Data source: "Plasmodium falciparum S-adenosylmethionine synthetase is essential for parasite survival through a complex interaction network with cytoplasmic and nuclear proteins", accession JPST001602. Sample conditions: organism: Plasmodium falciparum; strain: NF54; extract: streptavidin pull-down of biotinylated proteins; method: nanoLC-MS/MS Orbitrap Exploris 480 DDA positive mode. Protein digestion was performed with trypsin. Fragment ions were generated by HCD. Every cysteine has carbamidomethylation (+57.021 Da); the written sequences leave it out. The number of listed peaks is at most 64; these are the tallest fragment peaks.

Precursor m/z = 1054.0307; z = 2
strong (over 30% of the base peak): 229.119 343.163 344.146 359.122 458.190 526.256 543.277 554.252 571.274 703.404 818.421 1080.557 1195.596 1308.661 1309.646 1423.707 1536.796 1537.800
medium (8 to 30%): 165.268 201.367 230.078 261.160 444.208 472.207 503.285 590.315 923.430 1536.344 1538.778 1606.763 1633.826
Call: VEDNIIDLDYVDLSNLEK - near certain
Modified residues: none
Theoretical neutral mass: 2106.0368 Da
Error: +4.7 ppm
Explained intensity: 80%
Bond coverage: 12 of 17
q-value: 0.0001
Peaks accounted for:
1423.707  y12+
1537.800  y13+ iso1
1536.796  y13+
571.274  b5+
1195.596  y10+
458.190  b4+
818.421  y7+
229.119  b2+
543.277  a5+
1308.661  y11+
344.146  b3+
1080.557  y9+
703.404  y6+
359.122  internal EDN
554.252  b5-NH3+
343.163  internal DNI
472.207  internal EDNI
590.315  y5+
503.285  y4+
444.208  internal SNLE
230.078  internal DN